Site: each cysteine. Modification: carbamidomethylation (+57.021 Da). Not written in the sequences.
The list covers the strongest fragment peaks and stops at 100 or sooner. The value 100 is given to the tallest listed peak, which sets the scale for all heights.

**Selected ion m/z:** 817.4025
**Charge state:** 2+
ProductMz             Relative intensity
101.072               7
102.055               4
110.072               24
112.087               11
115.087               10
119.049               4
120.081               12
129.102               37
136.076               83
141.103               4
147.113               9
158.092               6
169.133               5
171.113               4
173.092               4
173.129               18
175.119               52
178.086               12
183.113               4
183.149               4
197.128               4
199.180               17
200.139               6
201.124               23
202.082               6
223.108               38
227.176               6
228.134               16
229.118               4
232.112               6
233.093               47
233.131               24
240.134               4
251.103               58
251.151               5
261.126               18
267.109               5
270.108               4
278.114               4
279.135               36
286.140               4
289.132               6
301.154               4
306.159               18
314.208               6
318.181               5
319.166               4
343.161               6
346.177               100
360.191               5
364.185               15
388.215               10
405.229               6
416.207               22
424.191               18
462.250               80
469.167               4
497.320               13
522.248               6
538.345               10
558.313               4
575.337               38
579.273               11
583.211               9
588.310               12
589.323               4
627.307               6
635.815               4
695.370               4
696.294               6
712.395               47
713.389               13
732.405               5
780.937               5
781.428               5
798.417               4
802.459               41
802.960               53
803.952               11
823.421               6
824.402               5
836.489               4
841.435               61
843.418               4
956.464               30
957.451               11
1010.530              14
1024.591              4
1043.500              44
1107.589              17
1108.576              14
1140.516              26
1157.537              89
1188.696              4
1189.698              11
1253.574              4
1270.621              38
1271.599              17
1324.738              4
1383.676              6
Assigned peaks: 346.177: b3-H2O; 1157.537: y10; 136.076: immonium Y; 462.250: y4; 841.435: y7; 251.103: b2; 175.119: y1; 233.093: b2-H2O; 712.395: y6; 1043.500: y9; 575.337: y5; 1270.621: y11; 223.108: a2; 956.464: y8; 1140.516: y10-NH3; 110.072: immonium H; 201.124: internal SL; 306.159: y2; 173.129: internal SL-CO; 199.180: internal LL-CO; 228.134: internal LN; 364.185: b3; 579.273: y10²⁺; 112.087: immonium R-NH3; 227.176: internal LL; 158.092: y1-NH3; 314.208: internal SLL; 289.132: y2-NH3; 627.307: y11-NH3²⁺; 823.421: y7-H2O; 202.082: internal NS; 200.139: internal LN-CO; 522.248: y9²⁺; 405.229: y3; 251.151: internal HI; 267.109: internal EH; 824.402: y7-NH3; 695.370: y6-NH3; 171.113: internal IG; 183.113: internal SL-H2O; 635.815: y11²⁺; 102.055: immonium E; 469.167: internal SDEH; 558.313: y5-NH3
Match: YSLLNSDEHIGVMR, probability 0.99
PTMs: none
Formula: C70H112N20O23S
Theoretical neutral mass: 1632.7930 Da
Precursor error: -1.6 ppm
Explained intensity: 64%
Backbone bonds with an ion: 12 of 13
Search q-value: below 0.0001
Protein match: Nucleolar essential protein 1 (NCU02428, V5IKE3)
Residues: 78-91
Precursor neutral mass: 1632.790 Da

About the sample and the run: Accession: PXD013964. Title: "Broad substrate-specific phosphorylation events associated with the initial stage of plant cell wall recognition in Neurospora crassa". Species: Neurospora crassa. Recorded for this sample: strain: FGSC 2489; genotype: wild type; medium: Vogel's salts, pre-grown on 2% sucrose; treatment: D-galacturonic acid + L-rhamnose; dose: 1 mM each; time: 2 minute. The protease used was trypsin. The peptides were measured on Q Exactive.